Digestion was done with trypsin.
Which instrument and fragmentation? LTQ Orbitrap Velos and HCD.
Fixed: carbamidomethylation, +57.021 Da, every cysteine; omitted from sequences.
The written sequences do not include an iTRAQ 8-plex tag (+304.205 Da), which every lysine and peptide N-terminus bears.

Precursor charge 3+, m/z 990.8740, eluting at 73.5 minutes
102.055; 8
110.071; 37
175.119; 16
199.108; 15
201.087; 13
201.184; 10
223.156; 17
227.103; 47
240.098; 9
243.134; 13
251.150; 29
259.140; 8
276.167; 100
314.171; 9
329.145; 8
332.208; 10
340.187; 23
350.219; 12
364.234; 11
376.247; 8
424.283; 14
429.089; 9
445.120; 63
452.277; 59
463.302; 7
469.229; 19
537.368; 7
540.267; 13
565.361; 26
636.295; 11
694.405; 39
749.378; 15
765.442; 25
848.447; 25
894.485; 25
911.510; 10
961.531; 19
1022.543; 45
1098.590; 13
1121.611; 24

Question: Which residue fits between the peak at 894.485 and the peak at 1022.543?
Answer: Subtraction gives 128.058, which matches the residue mass of glutamine (Q) (128.059).

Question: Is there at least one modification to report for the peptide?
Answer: None.

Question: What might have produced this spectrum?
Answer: FIEAEQVPELEAVLHLVIASSDTR
Est. probability: 99%
Not ruled out: nothing close

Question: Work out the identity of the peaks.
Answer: 276.167 y2, 452.277 b1, 227.103 PE internal, 1022.543 b6, 694.405 b3, 110.071 imm. H, 251.150 LH internal, 565.361 b2, 894.485 b5, 765.442 b4, 848.447 y8, 1121.611 b7, 340.187 PEL internal, 961.531 y9, 469.229 PELE internal, 223.156 LH-CO internal, 175.119 y1, 199.108 PE-CO internal, 749.378 y7, 424.283 a1, 1098.590 y10, 201.087 EA internal, 540.267 PELEA internal, 243.134 IE internal, 350.219 VLH internal, 364.234 LHL internal, 636.295 y6, 314.171 IEA internal, 102.055 imm. E, 259.140 y2-NH3, 329.145 AEQ internal, 537.368 a2, 463.302 VLHL internal

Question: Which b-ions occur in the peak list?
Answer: b1, b2, b3, b4, b5, b6 and b7.